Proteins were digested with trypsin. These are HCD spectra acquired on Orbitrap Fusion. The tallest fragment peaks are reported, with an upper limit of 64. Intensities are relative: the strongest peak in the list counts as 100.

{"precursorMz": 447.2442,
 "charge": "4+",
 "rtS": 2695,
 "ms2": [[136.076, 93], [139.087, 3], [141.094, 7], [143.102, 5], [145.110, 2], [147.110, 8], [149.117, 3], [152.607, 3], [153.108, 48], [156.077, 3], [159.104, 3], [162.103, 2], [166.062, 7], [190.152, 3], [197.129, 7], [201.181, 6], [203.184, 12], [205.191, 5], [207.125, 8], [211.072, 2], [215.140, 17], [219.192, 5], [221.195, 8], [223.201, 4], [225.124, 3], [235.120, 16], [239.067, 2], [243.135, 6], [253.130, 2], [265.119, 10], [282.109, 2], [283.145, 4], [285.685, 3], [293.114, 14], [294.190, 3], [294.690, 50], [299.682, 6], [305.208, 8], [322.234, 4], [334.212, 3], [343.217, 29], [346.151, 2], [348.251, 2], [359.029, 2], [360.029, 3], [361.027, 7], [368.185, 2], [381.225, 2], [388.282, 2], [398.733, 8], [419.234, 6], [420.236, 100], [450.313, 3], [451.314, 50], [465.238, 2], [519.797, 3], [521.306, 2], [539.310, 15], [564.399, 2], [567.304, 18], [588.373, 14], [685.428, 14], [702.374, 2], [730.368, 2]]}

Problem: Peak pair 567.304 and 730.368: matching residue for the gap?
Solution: The step is 163.064; tyrosine (Y) has residue mass 163.063 and matches it.

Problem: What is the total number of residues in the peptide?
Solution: 9 amino acid residues.

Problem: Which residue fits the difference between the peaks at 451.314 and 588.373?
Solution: The two peaks differ by 137.059; this matches histidine (H), residue mass 137.059.

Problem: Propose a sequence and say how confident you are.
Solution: [iTRAQ8plex]-DFYELEPHK[iTRAQ8plex]
Conf.: 0.98

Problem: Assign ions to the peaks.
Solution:
mz,ion
451.31,y1
588.37,y2
294.69,y2 2+
685.43,y3
343.22,y3 2+
420.24,b1
567.30,b2
730.37,b3
398.73,y4-H2O 2+
519.80,y6-H2O 2+
539.31,a2
702.37,a3
215.14,internal EL-CO
225.12,internal EL-H2O
243.14,internal EL
265.12,internal YE-CO
293.11,internal YE
136.08,imm. Y

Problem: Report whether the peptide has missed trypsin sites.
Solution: Zero.